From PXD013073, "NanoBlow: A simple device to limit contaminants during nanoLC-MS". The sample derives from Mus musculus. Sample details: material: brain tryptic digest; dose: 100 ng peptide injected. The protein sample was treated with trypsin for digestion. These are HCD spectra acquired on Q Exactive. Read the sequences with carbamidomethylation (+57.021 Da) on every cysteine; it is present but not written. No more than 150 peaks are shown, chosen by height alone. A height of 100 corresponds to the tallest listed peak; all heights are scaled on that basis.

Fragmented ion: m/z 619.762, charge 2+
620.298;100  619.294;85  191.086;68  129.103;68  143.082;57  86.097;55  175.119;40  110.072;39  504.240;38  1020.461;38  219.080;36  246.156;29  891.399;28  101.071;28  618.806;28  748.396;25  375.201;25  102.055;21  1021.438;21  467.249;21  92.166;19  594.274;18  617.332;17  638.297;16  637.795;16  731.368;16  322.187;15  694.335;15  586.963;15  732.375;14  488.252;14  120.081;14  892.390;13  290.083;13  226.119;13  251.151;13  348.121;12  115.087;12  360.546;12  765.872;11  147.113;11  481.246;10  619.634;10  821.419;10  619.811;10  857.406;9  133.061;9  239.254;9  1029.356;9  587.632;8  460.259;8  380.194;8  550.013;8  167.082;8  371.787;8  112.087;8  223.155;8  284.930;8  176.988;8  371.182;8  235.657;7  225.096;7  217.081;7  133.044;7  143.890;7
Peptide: SMECNLEEAR
Chance of being right: 99%
Monoisotopic mass: 1237.5067 Da
Intensity explained: 31%
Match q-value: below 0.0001
Measured neutral mass: 1237.509 Da
Order taken from the database: S1-M2
Fragment annotation: immonium L/I 86.097, immonium E 102.055, immonium R-NH3 112.087, immonium C(cam) 133.044, y1 175.119, a2 191.086, b2 219.080, y2 246.156, b3 348.121, y3 375.201, y4 504.240, y5 617.332, y6 731.368, y6 iso1 732.375, y7 891.399